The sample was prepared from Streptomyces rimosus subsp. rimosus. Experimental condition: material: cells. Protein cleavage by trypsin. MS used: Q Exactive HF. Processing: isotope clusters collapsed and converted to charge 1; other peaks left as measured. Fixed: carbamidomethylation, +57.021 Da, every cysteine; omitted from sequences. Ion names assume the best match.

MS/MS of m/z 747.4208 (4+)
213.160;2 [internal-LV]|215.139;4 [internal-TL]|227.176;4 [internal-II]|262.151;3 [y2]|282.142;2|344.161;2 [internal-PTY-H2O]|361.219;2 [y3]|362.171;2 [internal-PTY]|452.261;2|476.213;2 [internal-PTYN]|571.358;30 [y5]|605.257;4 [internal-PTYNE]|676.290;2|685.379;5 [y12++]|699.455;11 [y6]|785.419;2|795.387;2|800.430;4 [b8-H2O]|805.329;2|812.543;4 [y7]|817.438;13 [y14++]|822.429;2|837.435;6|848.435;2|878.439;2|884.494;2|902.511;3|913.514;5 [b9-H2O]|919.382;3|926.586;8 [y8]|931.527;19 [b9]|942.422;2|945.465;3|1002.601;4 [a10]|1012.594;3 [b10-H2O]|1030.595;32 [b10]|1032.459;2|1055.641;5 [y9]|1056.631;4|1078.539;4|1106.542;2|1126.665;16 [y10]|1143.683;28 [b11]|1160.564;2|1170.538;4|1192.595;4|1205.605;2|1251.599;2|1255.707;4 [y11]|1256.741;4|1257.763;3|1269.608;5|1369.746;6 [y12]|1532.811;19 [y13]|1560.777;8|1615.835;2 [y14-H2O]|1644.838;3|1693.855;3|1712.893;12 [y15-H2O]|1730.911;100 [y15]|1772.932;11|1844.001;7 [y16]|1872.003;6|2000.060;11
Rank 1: KYGPLGTTLVIIPTYNEAENIKPIVSR, 0.99
Modifications: none; Chemical formula: C137H224N34O40; Share of listed intensity explained: 76%; Species: Streptomyces rimosus; Residues the ladder does not order: K1-L9, P23-I24, S26-R27